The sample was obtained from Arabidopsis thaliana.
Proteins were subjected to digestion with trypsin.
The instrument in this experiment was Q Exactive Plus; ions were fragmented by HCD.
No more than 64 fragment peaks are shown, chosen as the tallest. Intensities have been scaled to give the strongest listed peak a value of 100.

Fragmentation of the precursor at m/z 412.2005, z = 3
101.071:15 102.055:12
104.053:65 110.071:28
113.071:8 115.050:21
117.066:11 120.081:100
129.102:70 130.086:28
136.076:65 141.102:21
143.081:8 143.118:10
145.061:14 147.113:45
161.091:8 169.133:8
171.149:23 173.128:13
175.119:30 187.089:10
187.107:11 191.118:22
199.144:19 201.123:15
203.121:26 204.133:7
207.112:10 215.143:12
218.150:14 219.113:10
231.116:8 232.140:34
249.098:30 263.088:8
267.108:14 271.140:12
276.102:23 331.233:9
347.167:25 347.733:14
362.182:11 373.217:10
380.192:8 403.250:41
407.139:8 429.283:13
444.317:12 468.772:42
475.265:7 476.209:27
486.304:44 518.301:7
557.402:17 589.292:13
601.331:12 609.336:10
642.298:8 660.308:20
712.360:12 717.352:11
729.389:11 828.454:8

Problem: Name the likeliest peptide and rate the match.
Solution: SGMMVQDPK(gg)K (99%)

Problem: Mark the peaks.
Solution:
ion	m/z
immonium Q	101.071
immonium M	104.053
a2	117.066
y1-H2O	129.102
y1-NH3	130.086
b2	145.061
y1	147.113
b3	276.102
b4	407.139
y3	486.304
y4	601.331
y5-NH3	712.360
y5	729.389
y6	828.454

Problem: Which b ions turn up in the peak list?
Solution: b2, b3 and b4.

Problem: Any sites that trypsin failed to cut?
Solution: It has none.

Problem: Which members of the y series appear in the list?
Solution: y1, y3, y4, y5 and y6.